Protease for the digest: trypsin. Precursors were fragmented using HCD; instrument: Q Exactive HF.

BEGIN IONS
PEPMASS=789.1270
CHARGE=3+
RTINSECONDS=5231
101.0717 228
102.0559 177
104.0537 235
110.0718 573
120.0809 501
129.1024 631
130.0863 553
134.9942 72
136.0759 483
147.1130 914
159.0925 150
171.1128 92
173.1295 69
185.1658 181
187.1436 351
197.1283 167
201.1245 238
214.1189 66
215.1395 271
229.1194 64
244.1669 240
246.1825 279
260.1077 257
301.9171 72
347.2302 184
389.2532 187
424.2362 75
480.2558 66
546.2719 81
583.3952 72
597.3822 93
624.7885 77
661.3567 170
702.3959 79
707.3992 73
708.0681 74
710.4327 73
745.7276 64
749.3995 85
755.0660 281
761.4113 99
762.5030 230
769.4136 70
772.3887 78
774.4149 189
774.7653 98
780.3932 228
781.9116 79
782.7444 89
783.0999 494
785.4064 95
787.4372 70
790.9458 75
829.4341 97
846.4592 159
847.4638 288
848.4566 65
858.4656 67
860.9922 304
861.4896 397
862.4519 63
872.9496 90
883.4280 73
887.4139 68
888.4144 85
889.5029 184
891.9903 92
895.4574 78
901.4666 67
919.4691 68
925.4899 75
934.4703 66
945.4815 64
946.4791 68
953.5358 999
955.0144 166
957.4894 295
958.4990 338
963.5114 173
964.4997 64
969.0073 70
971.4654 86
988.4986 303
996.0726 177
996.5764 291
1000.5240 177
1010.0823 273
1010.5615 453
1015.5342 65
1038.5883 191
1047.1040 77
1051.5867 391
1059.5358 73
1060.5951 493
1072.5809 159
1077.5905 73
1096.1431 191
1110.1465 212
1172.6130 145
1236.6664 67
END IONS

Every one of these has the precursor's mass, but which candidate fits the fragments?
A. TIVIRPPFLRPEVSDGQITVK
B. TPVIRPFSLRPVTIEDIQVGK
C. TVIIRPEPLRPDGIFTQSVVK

Selected: A, TIVIRPPFLRPEVSDGQITVK. Per candidate, the matched b and y ions number 18 for A, 2 for B and 8 for C.

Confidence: 0.99
Marked peaks: 147.11 y1 | 246.18 y2 | 347.23 y3 | 847.46 y8 | 424.24 y8²⁺ | 1172.61 y11 | 891.99 y16²⁺ | 215.14 b2 | 583.40 b5 | 389.25 b7²⁺ | 597.38 b10²⁺ | 710.43 b12²⁺ | 860.99 b15²⁺ | 889.50 b16²⁺ | 953.54 b17²⁺ | 1010.08 b18²⁺ | 1060.60 b19²⁺ | 1110.15 b20²⁺ | 129.10 y1-H2O | 130.09 y1-NH3 | 829.43 y8-H2O | 197.13 b2-H2O | 1051.59 b19-H2O²⁺ | 187.14 a2 | 101.07 imm(Q) | 102.06 imm(E) | 120.08 imm(F) | 861.49 b15²⁺ iso1